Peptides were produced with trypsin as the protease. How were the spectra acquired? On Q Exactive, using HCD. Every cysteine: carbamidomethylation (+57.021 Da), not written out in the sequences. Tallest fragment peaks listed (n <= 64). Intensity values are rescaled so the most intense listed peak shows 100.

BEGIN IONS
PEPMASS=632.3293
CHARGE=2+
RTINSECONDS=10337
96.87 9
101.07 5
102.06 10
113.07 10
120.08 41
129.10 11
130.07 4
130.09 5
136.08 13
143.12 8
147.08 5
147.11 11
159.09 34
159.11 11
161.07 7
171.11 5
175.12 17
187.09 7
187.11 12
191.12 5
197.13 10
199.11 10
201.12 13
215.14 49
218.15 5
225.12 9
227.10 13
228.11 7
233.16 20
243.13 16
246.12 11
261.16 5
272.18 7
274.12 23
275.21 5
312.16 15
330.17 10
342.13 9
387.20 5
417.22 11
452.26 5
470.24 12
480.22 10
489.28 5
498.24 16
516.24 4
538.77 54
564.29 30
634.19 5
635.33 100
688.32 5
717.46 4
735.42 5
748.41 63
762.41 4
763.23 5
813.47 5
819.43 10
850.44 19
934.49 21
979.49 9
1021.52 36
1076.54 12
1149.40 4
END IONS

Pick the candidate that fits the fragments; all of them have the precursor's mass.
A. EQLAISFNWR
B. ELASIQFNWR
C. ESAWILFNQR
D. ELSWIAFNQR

(D)

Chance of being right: 0.98
Assignments: 101.07 immonium Q; 102.06 a1; 120.08 immonium F; 159.09 immonium W; 175.12 y1; 201.12 internal-LS; 215.14 a2; 225.12 b2-H2O; 243.13 b2; 246.12 internal-SW-CO; 274.12 internal-SW; 312.16 b3-H2O; 330.17 b3; 387.20 internal-LSW; 417.22 y3; 498.24 b4-H2O; 516.24 b4; 564.29 y4; 635.33 y5; 748.41 y6; 934.49 y7; 1021.52 y8